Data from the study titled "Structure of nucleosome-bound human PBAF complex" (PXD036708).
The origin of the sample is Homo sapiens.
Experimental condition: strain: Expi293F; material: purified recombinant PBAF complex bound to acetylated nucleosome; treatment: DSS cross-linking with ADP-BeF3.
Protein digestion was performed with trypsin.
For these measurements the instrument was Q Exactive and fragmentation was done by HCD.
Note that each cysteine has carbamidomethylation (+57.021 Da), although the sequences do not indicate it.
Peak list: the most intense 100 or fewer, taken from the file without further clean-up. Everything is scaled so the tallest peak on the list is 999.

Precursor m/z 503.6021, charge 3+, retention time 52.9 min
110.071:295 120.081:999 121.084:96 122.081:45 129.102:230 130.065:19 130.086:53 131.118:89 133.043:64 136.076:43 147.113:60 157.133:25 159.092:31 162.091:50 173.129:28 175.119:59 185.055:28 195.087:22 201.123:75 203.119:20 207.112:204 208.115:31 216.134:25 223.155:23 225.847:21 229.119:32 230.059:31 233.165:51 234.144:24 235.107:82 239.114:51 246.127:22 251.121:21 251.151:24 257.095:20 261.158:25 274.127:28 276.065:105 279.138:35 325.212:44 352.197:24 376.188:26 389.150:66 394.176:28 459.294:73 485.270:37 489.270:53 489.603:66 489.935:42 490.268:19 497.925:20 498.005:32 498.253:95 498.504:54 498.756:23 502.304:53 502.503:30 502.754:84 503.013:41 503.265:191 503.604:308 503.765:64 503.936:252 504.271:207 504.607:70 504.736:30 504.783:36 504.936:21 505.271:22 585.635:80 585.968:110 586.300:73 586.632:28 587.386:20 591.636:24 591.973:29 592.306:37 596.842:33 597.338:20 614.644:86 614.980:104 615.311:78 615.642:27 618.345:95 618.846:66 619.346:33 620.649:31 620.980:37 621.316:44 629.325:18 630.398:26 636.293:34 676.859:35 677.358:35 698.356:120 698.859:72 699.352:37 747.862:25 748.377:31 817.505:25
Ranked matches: none found